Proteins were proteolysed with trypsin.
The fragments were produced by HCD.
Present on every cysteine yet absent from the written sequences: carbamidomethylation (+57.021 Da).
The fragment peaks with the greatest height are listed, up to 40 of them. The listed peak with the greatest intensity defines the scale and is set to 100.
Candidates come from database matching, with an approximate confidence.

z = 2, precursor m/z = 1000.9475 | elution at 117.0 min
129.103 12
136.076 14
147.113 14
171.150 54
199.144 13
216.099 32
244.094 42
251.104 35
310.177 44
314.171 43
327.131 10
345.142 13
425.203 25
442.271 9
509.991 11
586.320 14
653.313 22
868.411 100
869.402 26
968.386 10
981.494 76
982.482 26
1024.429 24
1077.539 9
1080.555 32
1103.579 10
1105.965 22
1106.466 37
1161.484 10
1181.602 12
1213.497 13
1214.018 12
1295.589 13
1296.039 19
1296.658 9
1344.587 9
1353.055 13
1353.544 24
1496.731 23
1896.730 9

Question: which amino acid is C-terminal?
Lysine, symbol K.

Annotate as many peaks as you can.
[(147.11, "y1 +K"), (310.18, "y2 +Y"), (425.20, "y3 +D"), (653.31, "y5 +DL"), (868.41, "y7 +SQ"), (981.49, "y8 +I"), (1080.56, "y9 +V"), (1181.60, "y10 +T"), (1496.73, "y13 +SNN"), (244.09, "b2 +NE"), (345.14, "b3 +T"), (129.10, "y1-18"), (327.13, "b3-18"), (216.10, "a2"), (136.08, "imm. Y")]

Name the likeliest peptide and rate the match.
NETCSNNTVISQDLDYK (confident)

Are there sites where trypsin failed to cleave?
No missed sites.

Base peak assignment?
The ion observed at m/z 868.411 is y7. It represents the last 7 residues (SQDLDYK), charge 1+.